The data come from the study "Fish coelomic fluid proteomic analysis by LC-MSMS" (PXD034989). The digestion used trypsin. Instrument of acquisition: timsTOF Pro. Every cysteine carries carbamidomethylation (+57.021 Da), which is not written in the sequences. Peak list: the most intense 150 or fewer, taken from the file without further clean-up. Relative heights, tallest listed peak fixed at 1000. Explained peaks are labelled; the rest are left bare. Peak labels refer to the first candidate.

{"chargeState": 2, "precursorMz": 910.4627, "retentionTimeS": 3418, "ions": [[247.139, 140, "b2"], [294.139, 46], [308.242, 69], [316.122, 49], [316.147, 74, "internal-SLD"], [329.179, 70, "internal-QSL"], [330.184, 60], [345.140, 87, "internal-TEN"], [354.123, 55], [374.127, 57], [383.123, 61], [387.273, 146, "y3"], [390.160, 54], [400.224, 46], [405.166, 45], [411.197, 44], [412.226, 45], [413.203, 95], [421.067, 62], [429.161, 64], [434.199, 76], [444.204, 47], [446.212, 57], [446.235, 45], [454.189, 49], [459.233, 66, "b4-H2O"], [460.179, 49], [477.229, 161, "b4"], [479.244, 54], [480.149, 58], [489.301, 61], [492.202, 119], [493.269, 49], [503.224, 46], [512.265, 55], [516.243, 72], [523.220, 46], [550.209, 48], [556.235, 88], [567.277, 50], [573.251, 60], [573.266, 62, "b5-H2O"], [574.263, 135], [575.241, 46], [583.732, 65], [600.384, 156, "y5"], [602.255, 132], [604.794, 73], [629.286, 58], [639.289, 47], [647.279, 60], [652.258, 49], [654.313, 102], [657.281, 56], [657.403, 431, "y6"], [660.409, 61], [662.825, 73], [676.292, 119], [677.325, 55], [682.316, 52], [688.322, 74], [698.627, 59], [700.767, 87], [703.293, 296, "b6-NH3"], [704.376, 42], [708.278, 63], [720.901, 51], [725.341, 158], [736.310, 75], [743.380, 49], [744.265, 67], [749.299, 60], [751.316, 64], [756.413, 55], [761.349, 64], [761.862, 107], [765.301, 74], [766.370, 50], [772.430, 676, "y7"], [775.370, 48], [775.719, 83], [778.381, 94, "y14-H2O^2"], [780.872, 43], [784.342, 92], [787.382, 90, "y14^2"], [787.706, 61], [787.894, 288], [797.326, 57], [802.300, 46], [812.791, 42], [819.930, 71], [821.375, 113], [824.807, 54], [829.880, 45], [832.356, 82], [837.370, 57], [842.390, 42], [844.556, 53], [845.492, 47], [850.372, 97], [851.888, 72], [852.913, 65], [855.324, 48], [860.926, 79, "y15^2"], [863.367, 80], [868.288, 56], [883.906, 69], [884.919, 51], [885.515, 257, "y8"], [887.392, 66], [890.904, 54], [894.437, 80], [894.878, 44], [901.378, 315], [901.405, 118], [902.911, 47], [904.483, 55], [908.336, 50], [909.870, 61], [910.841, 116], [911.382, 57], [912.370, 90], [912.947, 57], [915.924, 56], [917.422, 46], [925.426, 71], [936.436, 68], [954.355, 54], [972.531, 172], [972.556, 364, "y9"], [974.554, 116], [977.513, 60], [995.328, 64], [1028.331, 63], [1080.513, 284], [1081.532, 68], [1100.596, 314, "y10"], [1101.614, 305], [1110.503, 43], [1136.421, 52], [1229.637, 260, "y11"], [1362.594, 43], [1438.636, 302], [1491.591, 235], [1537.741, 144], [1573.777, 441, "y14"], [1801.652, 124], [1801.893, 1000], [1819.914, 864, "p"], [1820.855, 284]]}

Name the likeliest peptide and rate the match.
  VFTENEQSLDGNVIVR (confidence 99%)

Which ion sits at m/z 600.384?
That peak, m/z 600.384, is y5: the last 5 residues (NVIVR), charge 1+.